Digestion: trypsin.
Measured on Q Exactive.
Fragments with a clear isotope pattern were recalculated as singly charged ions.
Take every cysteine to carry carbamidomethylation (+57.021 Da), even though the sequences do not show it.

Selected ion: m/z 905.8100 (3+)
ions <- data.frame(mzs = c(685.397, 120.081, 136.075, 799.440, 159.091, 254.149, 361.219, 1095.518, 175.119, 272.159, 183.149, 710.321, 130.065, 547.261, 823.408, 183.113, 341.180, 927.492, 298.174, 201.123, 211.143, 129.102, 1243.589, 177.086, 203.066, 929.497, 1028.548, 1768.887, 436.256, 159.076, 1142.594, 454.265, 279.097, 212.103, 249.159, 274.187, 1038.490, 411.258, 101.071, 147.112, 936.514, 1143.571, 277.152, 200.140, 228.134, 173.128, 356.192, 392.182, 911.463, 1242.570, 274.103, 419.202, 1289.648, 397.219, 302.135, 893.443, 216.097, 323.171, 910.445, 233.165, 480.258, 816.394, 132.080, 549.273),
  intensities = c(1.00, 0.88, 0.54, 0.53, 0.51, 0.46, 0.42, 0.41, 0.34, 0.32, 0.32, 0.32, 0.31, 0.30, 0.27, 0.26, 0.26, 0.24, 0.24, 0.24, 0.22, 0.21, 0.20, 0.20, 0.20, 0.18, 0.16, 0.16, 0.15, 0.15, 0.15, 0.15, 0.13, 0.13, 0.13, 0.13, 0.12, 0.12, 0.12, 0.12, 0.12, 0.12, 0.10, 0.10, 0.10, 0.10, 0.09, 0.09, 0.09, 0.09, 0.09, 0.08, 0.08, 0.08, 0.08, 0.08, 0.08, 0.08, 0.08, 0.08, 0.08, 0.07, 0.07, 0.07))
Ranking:
1. ISALSLESGAPIWTFNTQNPNLSVR [confident]
Modifications: none
Monoisotopic mass: 2714.4028 Da
Mass error: +2.0 ppm
Explained intensity: 56%
Cleavages seen: 12 of 24
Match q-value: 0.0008
Order not fixed by the main ion series: I1-S2, L4-A10, P11-T14, P20-L22
Annotated peaks:
175.119 y1 +R
274.187 y2 +V
361.219 y3 +S
685.397 y6 +PNL
799.440 y7 +N
927.492 y8 +Q
1028.548 y9 +T
1142.594 y10 +N
1289.648 y11 +F
201.123 b2 +IS
272.159 b3 +A
929.497 b10
183.113 b2-H2O
254.149 b3-H2O
454.265 b5-H2O
173.128 a2
159.076 internal SA
183.149 internal PI-CO
200.140 internal NL-CO
211.143 internal PI
212.103 internal NP
216.097 internal NT
228.134 internal NL
274.103 internal ESG
101.071 immonium Q
120.081 immonium F
159.091 immonium W